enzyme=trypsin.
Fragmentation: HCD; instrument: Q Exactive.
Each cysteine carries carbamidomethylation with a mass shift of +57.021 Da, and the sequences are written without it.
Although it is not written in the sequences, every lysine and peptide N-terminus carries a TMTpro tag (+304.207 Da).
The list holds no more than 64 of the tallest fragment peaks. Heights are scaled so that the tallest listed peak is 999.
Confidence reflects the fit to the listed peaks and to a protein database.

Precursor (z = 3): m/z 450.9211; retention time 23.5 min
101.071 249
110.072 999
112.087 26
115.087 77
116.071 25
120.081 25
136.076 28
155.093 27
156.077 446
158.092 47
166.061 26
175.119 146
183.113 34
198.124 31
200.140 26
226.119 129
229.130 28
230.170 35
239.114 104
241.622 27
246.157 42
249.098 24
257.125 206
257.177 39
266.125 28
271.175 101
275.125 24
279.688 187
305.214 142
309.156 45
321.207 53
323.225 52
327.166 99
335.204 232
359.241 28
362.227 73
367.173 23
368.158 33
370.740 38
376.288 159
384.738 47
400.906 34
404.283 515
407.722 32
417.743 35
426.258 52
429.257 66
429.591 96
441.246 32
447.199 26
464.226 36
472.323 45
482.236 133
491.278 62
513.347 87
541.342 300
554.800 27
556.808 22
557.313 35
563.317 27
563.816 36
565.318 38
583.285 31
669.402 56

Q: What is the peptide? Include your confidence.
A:
  VHQVTPQTH [0.99]

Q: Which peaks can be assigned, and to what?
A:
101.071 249 immonium Q
110.072 999 immonium H
112.087 26 ?
115.087 77 ?
116.071 25 ?
120.081 25 ?
136.076 28 ?
155.093 27 ?
156.077 446 y1
158.092 47 ?
166.061 26 ?
175.119 146 ?
183.113 34 ?
198.124 31 internal PQ-CO
200.140 26 ?
226.119 129 internal PQ
229.130 28 ?
230.170 35 ?
239.114 104 y2-H2O
241.622 27 y4(2+)
246.157 42 ?
249.098 24 ?
257.125 206 y2
257.177 39 ?
266.125 28 internal HQ
271.175 101 b2(2+)
275.125 24 ?
279.688 187 ?
305.214 142 whole tag
309.156 45 internal TPQ-H2O
321.207 53 ?
323.225 52 ?
327.166 99 internal TPQ
335.204 232 b3(2+)
359.241 28 ?
362.227 73 ?
367.173 23 y3-H2O
368.158 33 y3-NH3
370.740 38 ?
376.288 159 a1
384.738 47 b4(2+)
400.906 34 ?
404.283 515 b1
407.722 32 ?
417.743 35 ?
426.258 52 b5-H2O(2+)
429.257 66 ?
429.591 96 ?
441.246 32 ?
447.199 26 ?
464.226 36 y4-H2O
472.323 45 ?
482.236 133 y4
491.278 62 ?
513.347 87 a2
541.342 300 b2
554.800 27 ?
556.808 22 ?
557.313 35 ?
563.317 27 ?
563.816 36 ?
565.318 38 ?
583.285 31 y5
669.402 56 b3

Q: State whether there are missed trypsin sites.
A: Missed sites: 0.

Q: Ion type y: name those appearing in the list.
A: y1, y2, y4 and y5.